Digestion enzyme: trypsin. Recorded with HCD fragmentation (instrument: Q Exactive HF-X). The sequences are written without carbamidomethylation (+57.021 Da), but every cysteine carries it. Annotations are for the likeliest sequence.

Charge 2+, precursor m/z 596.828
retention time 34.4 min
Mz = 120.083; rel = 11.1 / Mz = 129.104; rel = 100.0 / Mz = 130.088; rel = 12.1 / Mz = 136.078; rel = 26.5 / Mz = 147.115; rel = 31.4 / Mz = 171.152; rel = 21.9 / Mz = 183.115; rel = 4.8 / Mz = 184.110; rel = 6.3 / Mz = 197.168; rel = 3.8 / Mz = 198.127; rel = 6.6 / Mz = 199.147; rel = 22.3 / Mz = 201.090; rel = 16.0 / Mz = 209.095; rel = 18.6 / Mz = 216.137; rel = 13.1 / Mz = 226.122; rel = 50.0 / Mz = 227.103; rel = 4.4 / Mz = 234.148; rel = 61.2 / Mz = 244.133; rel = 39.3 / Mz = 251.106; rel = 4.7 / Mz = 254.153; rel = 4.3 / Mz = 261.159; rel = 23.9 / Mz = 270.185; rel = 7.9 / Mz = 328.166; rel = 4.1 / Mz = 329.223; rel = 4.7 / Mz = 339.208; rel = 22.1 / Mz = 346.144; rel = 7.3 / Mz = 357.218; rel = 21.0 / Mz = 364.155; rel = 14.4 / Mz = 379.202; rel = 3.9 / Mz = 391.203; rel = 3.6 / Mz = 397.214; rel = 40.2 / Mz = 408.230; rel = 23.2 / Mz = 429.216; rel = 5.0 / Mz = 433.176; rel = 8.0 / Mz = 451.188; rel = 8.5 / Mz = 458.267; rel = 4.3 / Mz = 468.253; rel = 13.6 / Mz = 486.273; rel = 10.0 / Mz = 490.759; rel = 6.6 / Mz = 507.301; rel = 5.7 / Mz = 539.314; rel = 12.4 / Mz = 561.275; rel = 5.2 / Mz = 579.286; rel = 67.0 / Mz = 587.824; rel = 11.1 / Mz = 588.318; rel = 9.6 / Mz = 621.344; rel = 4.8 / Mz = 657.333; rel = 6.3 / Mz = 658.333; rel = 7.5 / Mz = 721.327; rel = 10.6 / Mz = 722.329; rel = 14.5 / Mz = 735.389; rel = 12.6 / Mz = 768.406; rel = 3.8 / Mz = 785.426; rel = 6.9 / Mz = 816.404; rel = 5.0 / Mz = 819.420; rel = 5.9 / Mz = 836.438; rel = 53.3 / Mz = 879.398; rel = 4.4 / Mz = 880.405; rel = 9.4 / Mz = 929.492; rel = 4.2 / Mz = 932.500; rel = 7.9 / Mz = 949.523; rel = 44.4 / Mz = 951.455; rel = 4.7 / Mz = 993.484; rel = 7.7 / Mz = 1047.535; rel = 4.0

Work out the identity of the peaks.
imm. F (120.08), y1-H2O (129.10), y1-NH3 (130.09), y1 (147.12), a2 (216.14), b2-H2O (226.12), b2-NH3 (227.10), b2 (244.13), y2 (261.16), internal NNV (328.17), a3 (329.22), b3-H2O (339.21), b3 (357.22), y3-NH3 (391.20), y3 (408.23), internal TNNV (429.22), b4 (458.27), y4 (507.30), y9^2 (539.31), prec-H2O^2 (587.82), prec-NH3^2 (588.32), y5 (621.34), y6 (735.39), b7-NH3 (768.41), b7 (785.43), y7 (836.44), b8 (932.50), y8 (949.52)

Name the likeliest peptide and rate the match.
DKLTNNVFNK [99%]

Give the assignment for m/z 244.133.
m/z 244.133 is due to b2, that is, the first 2 residues (DK), charge 1+.

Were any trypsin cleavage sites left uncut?
1 skipped, after K2.